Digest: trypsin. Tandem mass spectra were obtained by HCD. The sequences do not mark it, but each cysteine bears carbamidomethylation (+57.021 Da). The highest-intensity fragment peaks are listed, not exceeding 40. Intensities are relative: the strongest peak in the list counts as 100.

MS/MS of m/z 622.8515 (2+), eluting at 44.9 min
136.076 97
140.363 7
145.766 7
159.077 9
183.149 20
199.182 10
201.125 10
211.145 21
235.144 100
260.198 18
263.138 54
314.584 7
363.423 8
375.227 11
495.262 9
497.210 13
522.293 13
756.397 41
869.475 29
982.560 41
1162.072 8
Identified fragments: 260.198 (y2); 375.227 (y3); 522.293 (y4); 756.397 (y6); 869.475 (y7); 982.560 (y8); 263.138 (b2); 235.144 (a2); 201.125 (internal LS); 495.262 (internal LSFF); 136.076 (imm(Y))
Top hit: YVILSFFDLK
Estimated probability: 0.99
Calculated mass: 1243.6853 Da | Mass error: +2.6 ppm | Intensity explained: 79% | Bonds covered: 6 of 9 | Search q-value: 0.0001 | Neutral mass: 1243.688 Da | Order not shown by the fragments: Y1-V2, S5-F6, L9-K10